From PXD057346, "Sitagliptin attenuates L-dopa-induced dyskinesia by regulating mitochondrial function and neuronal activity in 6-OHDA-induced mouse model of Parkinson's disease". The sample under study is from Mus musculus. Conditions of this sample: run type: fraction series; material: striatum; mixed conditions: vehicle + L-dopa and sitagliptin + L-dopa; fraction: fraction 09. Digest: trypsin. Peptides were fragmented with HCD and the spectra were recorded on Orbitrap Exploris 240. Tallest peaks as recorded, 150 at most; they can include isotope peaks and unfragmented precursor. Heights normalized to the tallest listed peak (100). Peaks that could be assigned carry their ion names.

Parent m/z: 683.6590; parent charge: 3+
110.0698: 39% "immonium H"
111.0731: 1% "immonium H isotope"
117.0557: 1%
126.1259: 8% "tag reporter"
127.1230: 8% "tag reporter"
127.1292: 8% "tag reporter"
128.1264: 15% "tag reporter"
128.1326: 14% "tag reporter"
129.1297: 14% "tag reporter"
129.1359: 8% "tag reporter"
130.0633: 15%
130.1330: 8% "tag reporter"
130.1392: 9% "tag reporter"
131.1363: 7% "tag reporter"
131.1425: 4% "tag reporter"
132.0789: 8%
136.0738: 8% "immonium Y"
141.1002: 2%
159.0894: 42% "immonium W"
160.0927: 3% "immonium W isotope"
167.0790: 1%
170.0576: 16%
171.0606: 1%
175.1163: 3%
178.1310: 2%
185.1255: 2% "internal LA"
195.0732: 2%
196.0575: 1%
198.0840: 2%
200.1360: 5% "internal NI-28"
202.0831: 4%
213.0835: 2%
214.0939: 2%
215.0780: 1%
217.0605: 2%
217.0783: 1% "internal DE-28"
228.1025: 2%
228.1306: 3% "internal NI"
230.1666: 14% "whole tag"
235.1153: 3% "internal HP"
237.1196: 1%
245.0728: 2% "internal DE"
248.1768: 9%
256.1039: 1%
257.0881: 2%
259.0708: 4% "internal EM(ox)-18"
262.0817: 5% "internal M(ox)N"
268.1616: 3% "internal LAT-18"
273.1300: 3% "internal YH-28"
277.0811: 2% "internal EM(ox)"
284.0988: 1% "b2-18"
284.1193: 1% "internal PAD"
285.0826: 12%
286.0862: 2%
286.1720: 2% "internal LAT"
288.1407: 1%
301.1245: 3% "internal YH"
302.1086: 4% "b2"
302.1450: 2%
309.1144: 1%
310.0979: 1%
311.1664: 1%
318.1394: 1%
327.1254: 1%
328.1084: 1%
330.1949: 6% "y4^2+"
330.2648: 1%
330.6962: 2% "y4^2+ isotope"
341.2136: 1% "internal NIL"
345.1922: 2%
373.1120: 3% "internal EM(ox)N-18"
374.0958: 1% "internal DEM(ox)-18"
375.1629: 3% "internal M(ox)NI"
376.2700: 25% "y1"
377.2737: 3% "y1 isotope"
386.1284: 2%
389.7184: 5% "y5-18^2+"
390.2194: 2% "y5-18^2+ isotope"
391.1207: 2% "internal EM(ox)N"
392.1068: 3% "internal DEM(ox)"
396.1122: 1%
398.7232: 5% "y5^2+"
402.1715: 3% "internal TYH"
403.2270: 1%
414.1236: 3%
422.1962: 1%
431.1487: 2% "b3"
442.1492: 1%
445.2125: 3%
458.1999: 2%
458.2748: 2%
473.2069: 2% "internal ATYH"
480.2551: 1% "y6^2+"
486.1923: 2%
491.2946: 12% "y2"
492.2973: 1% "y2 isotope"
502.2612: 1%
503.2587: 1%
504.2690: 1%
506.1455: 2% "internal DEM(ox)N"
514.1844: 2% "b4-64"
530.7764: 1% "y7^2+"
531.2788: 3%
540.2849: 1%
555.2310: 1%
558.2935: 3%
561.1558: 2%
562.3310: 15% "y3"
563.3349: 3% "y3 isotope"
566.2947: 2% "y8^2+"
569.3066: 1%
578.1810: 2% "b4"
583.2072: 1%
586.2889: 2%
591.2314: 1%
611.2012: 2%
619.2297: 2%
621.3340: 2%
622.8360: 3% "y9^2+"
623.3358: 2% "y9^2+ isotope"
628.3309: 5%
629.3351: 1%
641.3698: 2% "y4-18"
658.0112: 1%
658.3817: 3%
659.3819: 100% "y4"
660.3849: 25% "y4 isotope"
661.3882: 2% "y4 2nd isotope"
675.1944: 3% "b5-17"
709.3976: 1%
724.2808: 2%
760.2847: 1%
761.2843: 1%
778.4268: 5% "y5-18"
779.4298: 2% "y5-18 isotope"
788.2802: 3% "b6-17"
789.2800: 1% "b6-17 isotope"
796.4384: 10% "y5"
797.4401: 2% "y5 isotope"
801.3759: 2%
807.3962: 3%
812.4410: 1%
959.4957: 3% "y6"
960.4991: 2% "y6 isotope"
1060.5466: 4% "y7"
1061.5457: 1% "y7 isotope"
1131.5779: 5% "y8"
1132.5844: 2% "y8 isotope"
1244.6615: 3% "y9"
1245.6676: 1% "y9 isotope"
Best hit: WDEM(ox)NILATYHPADK(tmt)
Confidence in the match: very strong, 99%
Competing matches: -
Calculated monoisotopic mass: 2047.9876 Da
Precursor mass error: -15.8 ppm
Bonds covered: 12 of 14
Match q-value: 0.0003
Neutral mass: 2047.955 Da